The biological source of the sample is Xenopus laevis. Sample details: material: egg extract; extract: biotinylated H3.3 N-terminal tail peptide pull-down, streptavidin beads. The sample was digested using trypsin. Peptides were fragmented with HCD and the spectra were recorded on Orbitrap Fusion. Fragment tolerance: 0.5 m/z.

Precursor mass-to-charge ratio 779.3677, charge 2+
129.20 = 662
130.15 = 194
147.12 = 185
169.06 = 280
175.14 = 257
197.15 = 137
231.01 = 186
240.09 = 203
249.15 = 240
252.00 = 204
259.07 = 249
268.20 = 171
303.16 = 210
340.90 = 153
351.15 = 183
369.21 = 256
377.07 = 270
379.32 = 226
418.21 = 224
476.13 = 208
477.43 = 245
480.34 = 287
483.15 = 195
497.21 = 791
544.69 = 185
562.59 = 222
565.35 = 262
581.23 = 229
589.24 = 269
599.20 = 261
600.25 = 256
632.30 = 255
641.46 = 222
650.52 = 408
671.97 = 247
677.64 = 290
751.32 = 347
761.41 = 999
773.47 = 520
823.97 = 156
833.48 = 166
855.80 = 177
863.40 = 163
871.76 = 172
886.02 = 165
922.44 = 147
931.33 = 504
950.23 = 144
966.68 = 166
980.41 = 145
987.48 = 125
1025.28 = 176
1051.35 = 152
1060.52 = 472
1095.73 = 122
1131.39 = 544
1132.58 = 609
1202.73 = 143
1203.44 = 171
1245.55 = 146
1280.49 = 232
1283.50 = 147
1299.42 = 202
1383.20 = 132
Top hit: EEPAAEASPEAVETK
Posterior probability: 99%
Runners-up: nothing close
Theoretical neutral mass: 1556.7206 Da
Bonds covered: 9 of 14
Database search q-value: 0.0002
Protein's organism: Xenopus laevis
Observed mass: 1556.721 Da
Order not shown by the fragments: A7-S8, P9-A11, E13-T14
Assigned peaks:
129.20: y1-H2O
147.12: y1
231.01: a2
259.07: b2
377.07: y3
476.13: y4
480.34: b5-H2O
599.20: a6
650.52: y13++
773.47: y7
931.33: y9
1060.52: y10
1131.39: y11
1202.73: y12
1299.42: y13